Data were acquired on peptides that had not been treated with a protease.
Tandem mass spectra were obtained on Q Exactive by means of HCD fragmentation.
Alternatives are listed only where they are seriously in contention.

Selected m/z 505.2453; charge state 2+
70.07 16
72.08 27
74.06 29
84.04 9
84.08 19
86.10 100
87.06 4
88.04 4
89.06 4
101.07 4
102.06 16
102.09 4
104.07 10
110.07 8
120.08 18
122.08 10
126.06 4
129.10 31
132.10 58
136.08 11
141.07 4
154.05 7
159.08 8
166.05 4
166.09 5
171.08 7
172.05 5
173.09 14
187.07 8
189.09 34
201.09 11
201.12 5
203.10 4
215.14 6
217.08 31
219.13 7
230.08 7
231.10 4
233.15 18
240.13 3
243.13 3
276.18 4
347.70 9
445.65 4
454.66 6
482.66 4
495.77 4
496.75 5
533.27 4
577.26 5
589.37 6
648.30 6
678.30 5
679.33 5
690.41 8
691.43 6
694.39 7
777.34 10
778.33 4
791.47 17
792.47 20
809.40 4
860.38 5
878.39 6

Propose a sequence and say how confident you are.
{"AEKGFDETL": 0.98}

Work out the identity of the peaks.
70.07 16 unknown
72.08 27 unknown
74.06 29 T immonium
84.04 9 E-H2O immonium
84.08 19 K-NH3 immonium
86.10 100 L/I immonium
87.06 4 unknown
88.04 4 D immonium
89.06 4 unknown
101.07 4 unknown
102.06 16 E immonium
102.09 4 unknown
104.07 10 unknown
110.07 8 unknown
120.08 18 F immonium
122.08 10 unknown
126.06 4 unknown
129.10 31 unknown
132.10 58 y1
136.08 11 unknown
141.07 4 unknown
154.05 7 unknown
159.08 8 unknown
166.05 4 unknown
166.09 5 unknown
171.08 7 unknown
172.05 5 unknown
173.09 14 a2
187.07 8 unknown
189.09 34 unknown
201.09 11 b2
201.12 5 unknown
203.10 4 unknown
215.14 6 y2-H2O
217.08 31 unknown
219.13 7 unknown
230.08 7 unknown
231.10 4 unknown
233.15 18 y2
240.13 3 unknown
243.13 3 unknown
276.18 4 unknown
347.70 9 unknown
445.65 4 unknown
454.66 6 unknown
482.66 4 unknown
495.77 4 unknown
496.75 5 unknown
533.27 4 b5
577.26 5 unknown
589.37 6 unknown
648.30 6 b6
678.30 5 unknown
679.33 5 unknown
690.41 8 unknown
691.43 6 unknown
694.39 7 unknown
777.34 10 b7
778.33 4 unknown
791.47 17 unknown
792.47 20 unknown
809.40 4 y7
860.38 5 b8-H2O
878.39 6 b8

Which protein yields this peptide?
Serine/threonine-protein kinase mTOR (MTOR, P42345), residues 241 to 249.

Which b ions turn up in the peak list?
b2, b5, b6, b7 and b8.

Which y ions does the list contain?
y1, y2 and y7.